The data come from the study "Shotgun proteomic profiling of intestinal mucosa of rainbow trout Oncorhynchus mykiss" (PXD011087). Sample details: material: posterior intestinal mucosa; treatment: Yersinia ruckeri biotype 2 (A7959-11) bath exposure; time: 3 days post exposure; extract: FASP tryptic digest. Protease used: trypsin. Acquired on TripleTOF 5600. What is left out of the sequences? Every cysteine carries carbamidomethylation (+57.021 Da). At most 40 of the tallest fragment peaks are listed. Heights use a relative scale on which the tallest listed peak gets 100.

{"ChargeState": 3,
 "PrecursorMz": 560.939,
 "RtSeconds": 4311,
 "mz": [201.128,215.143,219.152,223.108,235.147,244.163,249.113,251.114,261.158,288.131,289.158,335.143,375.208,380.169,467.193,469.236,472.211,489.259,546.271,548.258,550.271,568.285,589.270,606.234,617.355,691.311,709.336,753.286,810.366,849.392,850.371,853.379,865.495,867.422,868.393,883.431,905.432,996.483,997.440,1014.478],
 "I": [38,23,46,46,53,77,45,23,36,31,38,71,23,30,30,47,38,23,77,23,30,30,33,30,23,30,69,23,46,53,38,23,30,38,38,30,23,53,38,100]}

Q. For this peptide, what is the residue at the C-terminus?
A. Lysine (K).

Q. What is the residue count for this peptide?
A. Length: 15 residues.

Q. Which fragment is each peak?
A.
m/z 244.163: y2
m/z 375.208: y3
m/z 489.259: y4
m/z 546.271: y5
m/z 709.336: y6
m/z 810.366: y7
m/z 1014.478: y9
m/z 568.285: b5
m/z 849.392: y8-H2O
m/z 850.371: y8-NH3
m/z 997.440: y9-NH3
m/z 548.258: y10-H2O 2+
m/z 550.271: b5-H2O

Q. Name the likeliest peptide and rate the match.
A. AVFSYVFGTYGNMPK
Assignment confidence: almost certain, 99%

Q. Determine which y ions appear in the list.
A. y2, y3, y4, y5, y6, y7 and y9.

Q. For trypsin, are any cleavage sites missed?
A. No.